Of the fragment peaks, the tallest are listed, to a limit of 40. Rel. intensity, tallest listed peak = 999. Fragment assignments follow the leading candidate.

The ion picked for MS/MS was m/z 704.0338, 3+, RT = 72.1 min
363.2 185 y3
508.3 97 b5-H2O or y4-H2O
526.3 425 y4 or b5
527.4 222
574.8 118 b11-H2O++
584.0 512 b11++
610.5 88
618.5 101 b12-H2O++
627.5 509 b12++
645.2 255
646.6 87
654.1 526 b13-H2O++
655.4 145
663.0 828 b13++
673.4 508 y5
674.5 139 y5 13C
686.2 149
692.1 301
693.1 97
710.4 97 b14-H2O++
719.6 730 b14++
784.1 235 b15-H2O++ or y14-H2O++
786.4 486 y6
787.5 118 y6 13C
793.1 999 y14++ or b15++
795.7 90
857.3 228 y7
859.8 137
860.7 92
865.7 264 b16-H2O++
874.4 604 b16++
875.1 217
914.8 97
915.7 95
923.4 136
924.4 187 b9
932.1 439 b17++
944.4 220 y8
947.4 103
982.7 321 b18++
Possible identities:
1. NRPTGPTISELSAIFYDTK [0.99]
Calculated mass: 2109.0742 Da
Precursor mass error: +2.5 ppm
Cleavages seen: 8 of 18
Order taken from the database: N1-S9, E10-L11, F15-Y16

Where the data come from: The material is from Magallana gigas. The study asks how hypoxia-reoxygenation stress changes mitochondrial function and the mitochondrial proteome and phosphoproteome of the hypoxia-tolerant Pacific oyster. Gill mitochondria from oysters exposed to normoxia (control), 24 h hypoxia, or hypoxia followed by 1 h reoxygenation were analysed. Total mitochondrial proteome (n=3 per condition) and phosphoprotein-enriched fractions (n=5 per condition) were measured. For digestion, trypsin was used. Frag. method: CID. Fragment tolerance: 0.5 m/z.